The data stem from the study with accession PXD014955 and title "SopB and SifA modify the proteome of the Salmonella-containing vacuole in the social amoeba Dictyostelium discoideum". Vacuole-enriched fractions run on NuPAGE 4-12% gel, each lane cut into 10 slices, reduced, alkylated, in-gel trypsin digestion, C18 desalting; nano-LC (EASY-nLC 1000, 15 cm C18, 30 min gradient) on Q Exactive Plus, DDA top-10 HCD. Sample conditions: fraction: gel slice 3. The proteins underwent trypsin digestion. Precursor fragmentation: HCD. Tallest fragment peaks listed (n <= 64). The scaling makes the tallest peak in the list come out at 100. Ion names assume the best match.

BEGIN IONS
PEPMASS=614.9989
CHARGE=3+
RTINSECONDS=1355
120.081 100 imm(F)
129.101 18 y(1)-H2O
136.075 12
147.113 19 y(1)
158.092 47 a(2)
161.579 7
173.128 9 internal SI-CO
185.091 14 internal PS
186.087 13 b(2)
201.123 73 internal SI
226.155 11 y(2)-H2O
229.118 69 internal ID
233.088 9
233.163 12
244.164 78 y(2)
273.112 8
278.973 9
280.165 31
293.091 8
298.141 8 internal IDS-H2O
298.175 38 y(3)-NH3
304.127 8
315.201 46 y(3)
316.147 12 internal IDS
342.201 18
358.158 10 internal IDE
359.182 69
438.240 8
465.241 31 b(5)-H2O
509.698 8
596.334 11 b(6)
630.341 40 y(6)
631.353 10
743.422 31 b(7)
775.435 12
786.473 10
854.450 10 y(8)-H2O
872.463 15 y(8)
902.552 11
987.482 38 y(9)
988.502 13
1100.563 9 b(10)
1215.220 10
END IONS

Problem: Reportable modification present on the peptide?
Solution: No, nothing to report.

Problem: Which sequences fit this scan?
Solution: NAPSIIFIDEIDSIAPK, firm, 99%

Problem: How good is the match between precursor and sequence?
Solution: The calculated m/z comes out at 614.9998, for an error of -1.4 ppm.

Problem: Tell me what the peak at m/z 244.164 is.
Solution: It is y(2) at m/z 244.164: the last 2 residues (PK), charge 1+.

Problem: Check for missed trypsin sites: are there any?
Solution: Zero.